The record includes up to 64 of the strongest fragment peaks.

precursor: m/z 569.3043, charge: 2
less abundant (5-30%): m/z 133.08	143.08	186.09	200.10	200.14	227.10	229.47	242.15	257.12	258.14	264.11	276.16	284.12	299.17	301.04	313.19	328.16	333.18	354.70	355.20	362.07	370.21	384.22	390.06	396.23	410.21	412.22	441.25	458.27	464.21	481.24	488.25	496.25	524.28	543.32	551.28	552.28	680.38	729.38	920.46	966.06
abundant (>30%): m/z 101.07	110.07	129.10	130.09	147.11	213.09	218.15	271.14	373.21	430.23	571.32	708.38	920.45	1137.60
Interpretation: RALTEHPDAK - secure
Monoisotopic mass: 1136.5938 Da; Order taken from the database: R1-E5
Assignments: {"y1": 147.11, "y2": 218.15, "y3": 333.18, "y4": 430.23, "b5": 571.32, "b6": 708.38, "b6^2": 354.70, "b8": 920.46, "b9^2": 496.25, "y1-H2O": 129.10, "y1-NH3": 130.09, "y2-H2O": 200.14, "y4-H2O": 412.22, "a6": 680.38, "parent": 1137.60, "int. PDA": 284.12, "int. LTEH": 481.24, "imm(H)": 110.07}

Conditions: Origin (species): Bacillus subtilis subsp. subtilis str. 168. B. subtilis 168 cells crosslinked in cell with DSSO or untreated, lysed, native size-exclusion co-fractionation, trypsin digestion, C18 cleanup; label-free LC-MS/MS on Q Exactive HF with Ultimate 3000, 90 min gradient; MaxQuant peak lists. Recorded for this sample: strain: 168. The digestion used trypsin.